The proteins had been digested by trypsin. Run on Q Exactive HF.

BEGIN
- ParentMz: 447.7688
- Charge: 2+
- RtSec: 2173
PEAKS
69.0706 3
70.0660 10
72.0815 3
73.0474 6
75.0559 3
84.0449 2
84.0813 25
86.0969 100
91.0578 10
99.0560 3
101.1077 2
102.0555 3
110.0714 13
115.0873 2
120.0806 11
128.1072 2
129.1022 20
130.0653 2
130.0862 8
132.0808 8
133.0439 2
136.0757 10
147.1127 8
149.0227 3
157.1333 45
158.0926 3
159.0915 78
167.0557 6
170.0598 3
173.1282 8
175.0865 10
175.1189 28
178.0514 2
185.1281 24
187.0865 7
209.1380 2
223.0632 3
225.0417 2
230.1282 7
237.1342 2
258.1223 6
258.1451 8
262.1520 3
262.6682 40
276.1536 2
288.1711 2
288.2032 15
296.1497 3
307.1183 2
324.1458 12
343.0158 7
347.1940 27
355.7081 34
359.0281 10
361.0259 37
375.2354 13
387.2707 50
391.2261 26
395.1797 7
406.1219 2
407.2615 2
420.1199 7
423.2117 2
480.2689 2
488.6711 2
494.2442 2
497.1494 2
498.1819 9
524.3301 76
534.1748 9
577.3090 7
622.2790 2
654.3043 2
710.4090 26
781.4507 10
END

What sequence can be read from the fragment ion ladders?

Charge 2+ and m/z 447.7688 put the neutral mass of the precursor at 893.523 Da.

y fragments, read from the C-terminus, starting with one water and one proton (19.018):
y1 175.1189: +156.1011 = R
y2 288.2032: +113.0843 = L/I
y3 387.2707: +99.0675 = V
y4 524.3301: +137.0594 = H
y5 710.4090: +186.0789 = W
y6 781.4507: +71.0417 = A
From the end of the y ladder to the whole peptide (MH+): 113.08 = L/I

The matched sequence, IAWHVIR, has a theoretical mass of 893.524 Da. Telling L from I takes more than these masses.

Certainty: 99%
Peak annotations:
ion	m/z
y1	175.1189
y2	288.2032
y3	387.2707
y4	524.3301
y4^2	262.6682
y5	710.4090
y5^2	355.7081
y6	781.4507
y6^2	391.2261
b2	185.1281
y1-NH3	158.0926
y5-NH3^2	347.1940
a2	157.1333
int. HV-CO	209.1380
int. AW-CO	230.1282
int. HV	237.1342
int. AW	258.1223
int. WH-CO	296.1497
int. WH	324.1458
int. AWH	395.1797
int. WHV	423.2117
Imm-V	72.0815
Imm-L/I	86.0969
Imm-H	110.0714
Imm-W	159.0915